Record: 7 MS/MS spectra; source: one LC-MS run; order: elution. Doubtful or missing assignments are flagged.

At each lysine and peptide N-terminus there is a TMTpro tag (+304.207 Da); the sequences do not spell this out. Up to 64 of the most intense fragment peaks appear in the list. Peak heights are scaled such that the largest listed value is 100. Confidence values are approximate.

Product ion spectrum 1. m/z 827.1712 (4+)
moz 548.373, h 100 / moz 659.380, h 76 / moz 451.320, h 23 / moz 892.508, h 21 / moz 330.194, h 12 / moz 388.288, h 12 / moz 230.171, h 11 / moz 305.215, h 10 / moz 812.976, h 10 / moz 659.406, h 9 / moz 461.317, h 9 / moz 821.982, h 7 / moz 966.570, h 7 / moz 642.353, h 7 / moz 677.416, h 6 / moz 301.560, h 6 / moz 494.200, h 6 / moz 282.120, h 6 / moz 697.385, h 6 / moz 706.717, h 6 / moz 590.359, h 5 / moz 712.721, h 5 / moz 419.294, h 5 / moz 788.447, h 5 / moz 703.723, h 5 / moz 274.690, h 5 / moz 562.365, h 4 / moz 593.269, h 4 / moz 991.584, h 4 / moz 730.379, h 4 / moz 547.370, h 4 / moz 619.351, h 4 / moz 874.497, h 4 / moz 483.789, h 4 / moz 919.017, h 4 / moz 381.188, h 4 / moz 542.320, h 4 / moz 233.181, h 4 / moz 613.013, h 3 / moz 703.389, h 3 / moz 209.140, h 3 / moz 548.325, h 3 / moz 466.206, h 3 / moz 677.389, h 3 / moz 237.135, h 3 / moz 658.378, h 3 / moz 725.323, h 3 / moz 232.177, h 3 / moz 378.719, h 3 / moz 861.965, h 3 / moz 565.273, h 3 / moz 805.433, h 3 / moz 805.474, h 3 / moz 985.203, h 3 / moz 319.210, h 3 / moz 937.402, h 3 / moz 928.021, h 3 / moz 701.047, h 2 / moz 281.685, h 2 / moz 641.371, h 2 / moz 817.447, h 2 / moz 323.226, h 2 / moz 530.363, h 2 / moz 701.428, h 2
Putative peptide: RES[Phospho]PPAGQKTPDS[Phospho]GHVSQEPK with an M+1 precursor
Posterior probability: 70%
Competing matches: RES[Phospho]PPAGQKT[Phospho]PDSGHVSQEPK with an M+1 precursor (20%); RESPPAGQKT[Phospho]PDS[Phospho]GHVSQEPK with an M+1 precursor (5%)
Protein: Rap1 GTPase-activating protein 1 (Rap1gap, A2ALS5); Location: 513-533; Measured neutral mass: 3304.656 Da (M+1 peak)
Ions assigned (best match): 548.373 y2 | 659.380 b3-H3PO4 | 451.320 y1 | 892.508 y5 | 330.194 b3-H3PO4++ | 305.215 intact tag | 659.406 y3-H2O | 461.317 b1 | 821.982 b10-H3PO4++ | 677.416 y3 | 590.359 b2 | 788.447 y4-NH3 | 274.690 y2++ | 562.365 a2 | 991.584 y6 | 874.497 y5-H2O | 381.188 int GHVS | 209.140 int HV-CO | 237.135 int HV | 378.719 b4-H3PO4++ | 861.965 b10-H2O++ | 805.474 y4 | 928.021 b12-H3PO4++ | 530.363 y2-H2O

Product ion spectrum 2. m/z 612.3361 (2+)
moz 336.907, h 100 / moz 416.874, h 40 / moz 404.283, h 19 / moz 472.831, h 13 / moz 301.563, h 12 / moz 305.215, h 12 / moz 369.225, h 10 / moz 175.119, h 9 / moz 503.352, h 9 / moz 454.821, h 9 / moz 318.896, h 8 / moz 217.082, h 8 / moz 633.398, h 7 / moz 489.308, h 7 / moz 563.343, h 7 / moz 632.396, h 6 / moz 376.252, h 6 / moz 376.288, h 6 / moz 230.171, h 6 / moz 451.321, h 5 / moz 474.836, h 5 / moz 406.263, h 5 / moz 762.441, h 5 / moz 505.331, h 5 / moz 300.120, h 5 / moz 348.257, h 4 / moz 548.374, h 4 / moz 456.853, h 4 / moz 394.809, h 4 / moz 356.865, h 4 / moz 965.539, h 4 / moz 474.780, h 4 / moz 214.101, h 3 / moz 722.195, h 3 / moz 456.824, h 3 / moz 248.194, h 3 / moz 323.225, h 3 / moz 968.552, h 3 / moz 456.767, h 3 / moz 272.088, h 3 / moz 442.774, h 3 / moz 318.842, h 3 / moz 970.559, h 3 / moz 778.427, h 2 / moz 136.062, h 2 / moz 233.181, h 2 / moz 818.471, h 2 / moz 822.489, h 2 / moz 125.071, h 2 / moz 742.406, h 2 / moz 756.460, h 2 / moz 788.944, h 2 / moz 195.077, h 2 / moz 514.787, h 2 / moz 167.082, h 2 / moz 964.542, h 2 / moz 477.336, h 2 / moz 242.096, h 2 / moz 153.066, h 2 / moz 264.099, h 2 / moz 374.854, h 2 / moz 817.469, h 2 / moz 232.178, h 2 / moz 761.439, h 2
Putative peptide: no reliable match
Measured neutral mass: 1222.658 Da

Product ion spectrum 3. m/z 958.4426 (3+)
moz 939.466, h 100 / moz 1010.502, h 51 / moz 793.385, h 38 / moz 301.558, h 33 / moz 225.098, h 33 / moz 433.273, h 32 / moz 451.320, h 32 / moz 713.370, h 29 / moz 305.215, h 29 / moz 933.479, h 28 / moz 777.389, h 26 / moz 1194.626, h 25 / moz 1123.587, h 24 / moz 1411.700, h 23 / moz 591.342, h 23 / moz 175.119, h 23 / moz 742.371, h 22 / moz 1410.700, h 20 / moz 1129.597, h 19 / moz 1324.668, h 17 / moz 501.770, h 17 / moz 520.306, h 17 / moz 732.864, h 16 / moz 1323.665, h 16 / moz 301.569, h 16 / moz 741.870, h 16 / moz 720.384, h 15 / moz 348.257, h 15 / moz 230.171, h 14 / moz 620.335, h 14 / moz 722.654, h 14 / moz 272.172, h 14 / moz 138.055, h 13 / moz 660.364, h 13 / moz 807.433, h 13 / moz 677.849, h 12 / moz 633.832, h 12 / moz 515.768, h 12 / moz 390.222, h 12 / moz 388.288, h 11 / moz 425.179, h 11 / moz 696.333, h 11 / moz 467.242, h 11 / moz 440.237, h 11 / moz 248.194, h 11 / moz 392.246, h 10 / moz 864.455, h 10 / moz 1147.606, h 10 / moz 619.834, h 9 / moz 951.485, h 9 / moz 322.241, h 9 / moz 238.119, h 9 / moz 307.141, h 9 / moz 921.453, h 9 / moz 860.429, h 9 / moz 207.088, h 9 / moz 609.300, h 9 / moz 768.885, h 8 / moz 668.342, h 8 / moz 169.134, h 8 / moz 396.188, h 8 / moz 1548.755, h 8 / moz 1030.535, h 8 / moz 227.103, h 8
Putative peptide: QSAS[Phospho]FGSPVHS[Phospho]EALAPESVSHQR with an M+1 precursor
Posterior probability: 60%
Competing matches: QSASFGS[Phospho]PVHS[Phospho]EALAPESVSHQR with an M+1 precursor (25%); QSAS[Phospho]FGS[Phospho]PVHSEALAPESVSHQR with an M+1 precursor (10%)
Protein: MKIAA4127 protein (Bltp3a, Q570Z6); Location: 824-846; Measured neutral mass: 2872.306 Da (M+1 peak)
Ions assigned (best match): 939.466 y8 | 1010.502 y9 | 433.273 b1 | 713.370 y6 | 305.215 intact tag | 1194.626 y11 | 1123.587 y10 | 591.342 b3 | 175.119 y1 | 1324.668 y12 M+1 | 520.306 b2 | 1323.665 y12 | 660.364 b4-H3PO4 | 807.433 b5-H3PO4 | 440.237 y3 | 864.455 b6-H3PO4 | 1147.606 b9-H3PO4 | 951.485 b7-H3PO4 | 921.453 y8-H2O

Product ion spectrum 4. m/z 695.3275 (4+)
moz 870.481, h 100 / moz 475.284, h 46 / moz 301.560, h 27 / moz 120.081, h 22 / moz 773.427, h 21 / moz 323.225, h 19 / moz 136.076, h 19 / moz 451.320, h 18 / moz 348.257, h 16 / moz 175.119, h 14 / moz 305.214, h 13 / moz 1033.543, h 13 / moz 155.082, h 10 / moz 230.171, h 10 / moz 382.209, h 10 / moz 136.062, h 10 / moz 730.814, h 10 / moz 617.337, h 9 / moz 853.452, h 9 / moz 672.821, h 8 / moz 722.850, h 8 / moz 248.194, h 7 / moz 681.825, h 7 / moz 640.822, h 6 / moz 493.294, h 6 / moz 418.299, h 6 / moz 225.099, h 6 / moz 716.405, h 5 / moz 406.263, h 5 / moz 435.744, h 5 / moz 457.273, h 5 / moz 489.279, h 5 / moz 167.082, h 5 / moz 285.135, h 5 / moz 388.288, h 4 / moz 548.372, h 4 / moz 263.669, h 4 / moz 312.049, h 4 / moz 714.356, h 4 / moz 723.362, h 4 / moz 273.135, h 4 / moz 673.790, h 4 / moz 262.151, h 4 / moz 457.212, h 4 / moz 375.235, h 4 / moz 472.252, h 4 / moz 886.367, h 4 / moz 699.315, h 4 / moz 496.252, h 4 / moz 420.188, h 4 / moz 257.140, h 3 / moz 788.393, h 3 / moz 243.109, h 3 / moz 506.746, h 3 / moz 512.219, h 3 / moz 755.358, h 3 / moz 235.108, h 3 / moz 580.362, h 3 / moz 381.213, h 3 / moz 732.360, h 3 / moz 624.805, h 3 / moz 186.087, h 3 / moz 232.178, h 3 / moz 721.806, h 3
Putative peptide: TSPM[Oxidation]SHS[Phospho]FANFHYPGVQNLSR with an M+1 precursor
Posterior probability: 40%
Competing matches: TSPM[Oxidation]S[Phospho]HSFANFHYPGVQNLSR with an M+1 precursor (30%); TS[Phospho]PM[Oxidation]SHSFANFHYPGVQNLSR with an M+1 precursor (30%)
Protein: WD repeat-containing protein 47 (Wdr47, Q8CGF6); Location: 338-358; Measured neutral mass: 2777.281 Da (M+1 peak)
Ions assigned (best match): 870.481 y8 | 475.284 b2-H2O | 120.081 imm F | 773.427 y7 | 136.076 imm Y | 175.119 y1 | 305.214 intact tag | 1033.543 y9 | 155.082 int PG | 382.209 int PGVQ | 730.814 b10++ | 617.337 y5 | 853.452 y8-NH3 | 681.825 b10-H3PO4++ | 493.294 b2 | 225.099 int SH | 716.405 y6 | 406.263 b1 | 435.744 y8++ | 489.279 y4 | 285.135 int FH | 673.790 b9++ | 262.151 y2 | 375.235 y3 | 472.252 y4-NH3 | 496.252 int PGVQN | 257.140 int FH-CO | 243.109 int QN | 755.358 b11-H3PO4++ | 624.805 b9-H3PO4++ | 186.087 int AN | 721.806 b10-H2O++

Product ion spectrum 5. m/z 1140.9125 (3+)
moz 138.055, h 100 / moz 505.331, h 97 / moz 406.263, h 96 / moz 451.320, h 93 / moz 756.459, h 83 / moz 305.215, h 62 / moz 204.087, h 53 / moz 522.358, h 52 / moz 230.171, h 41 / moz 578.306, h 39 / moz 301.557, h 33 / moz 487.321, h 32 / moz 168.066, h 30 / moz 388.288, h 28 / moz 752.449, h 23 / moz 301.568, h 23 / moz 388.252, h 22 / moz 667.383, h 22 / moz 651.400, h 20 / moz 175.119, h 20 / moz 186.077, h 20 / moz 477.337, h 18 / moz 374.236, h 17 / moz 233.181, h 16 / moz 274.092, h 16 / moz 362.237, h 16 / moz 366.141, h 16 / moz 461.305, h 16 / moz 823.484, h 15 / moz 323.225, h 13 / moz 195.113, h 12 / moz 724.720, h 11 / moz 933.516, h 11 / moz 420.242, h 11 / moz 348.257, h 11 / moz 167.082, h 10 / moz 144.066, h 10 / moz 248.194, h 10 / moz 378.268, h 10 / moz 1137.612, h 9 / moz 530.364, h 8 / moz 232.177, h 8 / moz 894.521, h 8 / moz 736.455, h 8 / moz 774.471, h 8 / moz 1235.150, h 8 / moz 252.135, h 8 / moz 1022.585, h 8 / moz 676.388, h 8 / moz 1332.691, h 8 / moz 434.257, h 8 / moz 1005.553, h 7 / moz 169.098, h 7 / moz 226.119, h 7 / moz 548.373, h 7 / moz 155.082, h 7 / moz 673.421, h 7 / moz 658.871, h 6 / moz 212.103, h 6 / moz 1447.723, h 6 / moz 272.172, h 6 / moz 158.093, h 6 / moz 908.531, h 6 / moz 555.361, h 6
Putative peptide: TVPATPPRTGS[Phospho]PLTVAT[Phospho]GNDQAATEAK with an M+1 precursor
Posterior probability: 40%
Competing matches: TVPATPPRTGS[Phospho]PLT[Phospho]VATGNDQAATEAK with an M+1 precursor (30%); TVPAT[Phospho]PPRTGSPLTVAT[Phospho]GNDQAATEAK with an M+1 precursor (10%); TVPAT[Phospho]PPRTGSPLT[Phospho]VATGNDQAATEAK with an M+1 precursor (5%)
Protein: SH3-containing GRB2-like protein 3-interacting protein 1 (Sgip1, Q8VD37); Location: 255-281; Measured neutral mass: 3419.716 Da (M+1 peak)
Ions assigned (best match): 505.331 b2 | 406.263 b1 | 451.320 y1 | 756.459 b5-H2O | 305.215 intact tag | 522.358 y2 | 487.321 b2-H2O | 752.449 y4 | 651.400 y3 | 477.337 a2 | 823.484 y5 | 195.113 int PP | 378.268 a1 | 1137.612 y8 | 894.521 y6 | 774.471 b5 | 1022.585 y7 | 676.388 b11-H3PO4++ | 1005.553 y7-NH3 | 169.098 int PA | 673.421 b4

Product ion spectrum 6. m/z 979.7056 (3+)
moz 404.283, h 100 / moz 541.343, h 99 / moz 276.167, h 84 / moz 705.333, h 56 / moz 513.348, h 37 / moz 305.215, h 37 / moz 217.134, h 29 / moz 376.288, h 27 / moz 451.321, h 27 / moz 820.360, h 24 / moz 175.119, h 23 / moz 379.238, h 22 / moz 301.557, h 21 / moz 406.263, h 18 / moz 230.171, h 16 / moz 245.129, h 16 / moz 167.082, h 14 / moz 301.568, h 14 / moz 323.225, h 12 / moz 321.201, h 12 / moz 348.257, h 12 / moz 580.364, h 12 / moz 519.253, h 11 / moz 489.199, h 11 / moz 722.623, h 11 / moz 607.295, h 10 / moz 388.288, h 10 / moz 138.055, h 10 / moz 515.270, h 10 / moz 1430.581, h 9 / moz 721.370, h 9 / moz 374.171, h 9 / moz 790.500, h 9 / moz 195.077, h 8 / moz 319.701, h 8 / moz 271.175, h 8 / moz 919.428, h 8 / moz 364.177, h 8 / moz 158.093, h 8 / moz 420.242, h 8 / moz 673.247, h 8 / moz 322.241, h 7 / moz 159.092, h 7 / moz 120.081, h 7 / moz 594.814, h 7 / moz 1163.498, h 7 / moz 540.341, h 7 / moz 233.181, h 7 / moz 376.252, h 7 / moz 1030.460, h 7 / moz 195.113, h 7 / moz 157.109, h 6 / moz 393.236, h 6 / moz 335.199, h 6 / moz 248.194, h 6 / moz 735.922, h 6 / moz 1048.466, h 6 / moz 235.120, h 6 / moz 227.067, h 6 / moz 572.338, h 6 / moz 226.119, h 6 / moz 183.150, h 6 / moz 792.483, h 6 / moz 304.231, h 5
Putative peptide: VHPFEDS[Phospho]DS[Phospho]S[Phospho]EDEVDWQDTR
Posterior probability: 95%
Mass error: +5.5 ppm; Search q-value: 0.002; Protein: Serine/threonine-protein kinase RIO3 (Riok3, Q9DBU3); Location: 119-138; Measured neutral mass: 2936.095 Da; Order not fixed by the main ion series: E5-D6, S7-E11, Q17-D18
Ions assigned: 404.283 b1 | 541.343 b2 | 276.167 y2 | 705.333 y5 | 513.348 a2 | 305.215 intact tag | 217.134 int PF-CO | 376.288 a1 | 820.360 y6 | 175.119 y1 | 245.129 int PF | 519.253 y4 | 489.199 int PFED | 607.295 b8-H3PO4++ | 515.270 b6++ | 374.171 y3-NH3 | 319.701 b3++ | 271.175 b2++ | 919.428 y7 | 158.093 y1-NH3 | 159.092 imm W | 120.081 imm F | 1163.498 y9 | 1030.460 y8-H2O | 157.109 y1-H2O | 393.236 b4++ | 1048.466 y8 | 235.120 int HP

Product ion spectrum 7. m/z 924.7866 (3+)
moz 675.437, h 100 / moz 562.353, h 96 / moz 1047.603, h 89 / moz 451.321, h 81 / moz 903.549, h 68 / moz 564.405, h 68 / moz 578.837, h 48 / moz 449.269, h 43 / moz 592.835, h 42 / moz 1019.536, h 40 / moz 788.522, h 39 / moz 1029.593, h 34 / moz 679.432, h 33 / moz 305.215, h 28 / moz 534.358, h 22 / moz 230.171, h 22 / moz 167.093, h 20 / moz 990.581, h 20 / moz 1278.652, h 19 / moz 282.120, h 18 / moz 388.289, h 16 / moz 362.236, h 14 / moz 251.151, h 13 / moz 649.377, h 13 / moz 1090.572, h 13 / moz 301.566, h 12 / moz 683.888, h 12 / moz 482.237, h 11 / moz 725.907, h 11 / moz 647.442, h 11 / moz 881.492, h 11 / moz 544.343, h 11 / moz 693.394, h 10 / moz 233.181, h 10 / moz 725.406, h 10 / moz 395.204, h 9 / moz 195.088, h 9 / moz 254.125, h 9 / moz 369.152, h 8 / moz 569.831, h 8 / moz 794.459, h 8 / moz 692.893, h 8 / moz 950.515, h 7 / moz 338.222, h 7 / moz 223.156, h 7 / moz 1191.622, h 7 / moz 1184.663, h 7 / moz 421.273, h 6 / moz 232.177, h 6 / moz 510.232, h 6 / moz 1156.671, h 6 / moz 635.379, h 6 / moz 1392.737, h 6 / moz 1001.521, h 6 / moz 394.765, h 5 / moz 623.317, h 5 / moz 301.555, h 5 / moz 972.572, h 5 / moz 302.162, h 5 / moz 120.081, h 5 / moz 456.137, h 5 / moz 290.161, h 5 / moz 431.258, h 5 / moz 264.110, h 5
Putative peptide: GSIILDSGHLSTAS[Phospho]S[Phospho]SDDLK with an M+1 precursor
Posterior probability: 35%
Competing matches: GSIILDSGHLST[Phospho]ASS[Phospho]SDDLK with an M+1 precursor (20%); GSIILDSGHLS[Phospho]TASS[Phospho]SDDLK with an M+1 precursor (20%); GSIILDSGHLS[Phospho]TAS[Phospho]SSDDLK with an M+1 precursor (5%)
Measured neutral mass: 2771.338 Da (M+1 peak)
Ions assigned (best match): 675.437 b4 | 562.353 b3 | 1047.603 b8 | 451.321 y1 | 903.549 b6 | 564.405 y2 | 449.269 b2 | 592.835 b9++ | 788.522 b5 | 1029.593 b8-H2O | 679.432 y3 | 305.215 intact tag | 534.358 a3 | 167.093 int GH-CO | 990.581 b7 | 282.120 int SGH | 362.236 b1 | 251.151 int HL | 649.377 b10++ | 683.888 b11-H2O++ | 647.442 a4 | 881.492 y5 | 544.343 b3-H2O | 693.394 b11++ M+1 | 395.204 int SGHL | 195.088 int GH | 794.459 y4 | 692.893 b11++ | 950.515 y6-H3PO4 | 223.156 int HL-CO | 1184.663 b9 | 421.273 a2 | 1156.671 a9 | 972.572 b7-H2O | 431.258 b2-H2O | 264.110 int SGH-H2O

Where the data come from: The sample was obtained from Mus musculus. Brain proteome and phosphoproteome of APP knock-in (NL-G-F) mice were profiled with TMT labelling and compared with wild type controls to understand molecular changes in amyloid pathology. Sample details: material: brain. The peptides result from digestion with trypsin. Mass spectrometer Q Exactive HF, fragmentation HCD.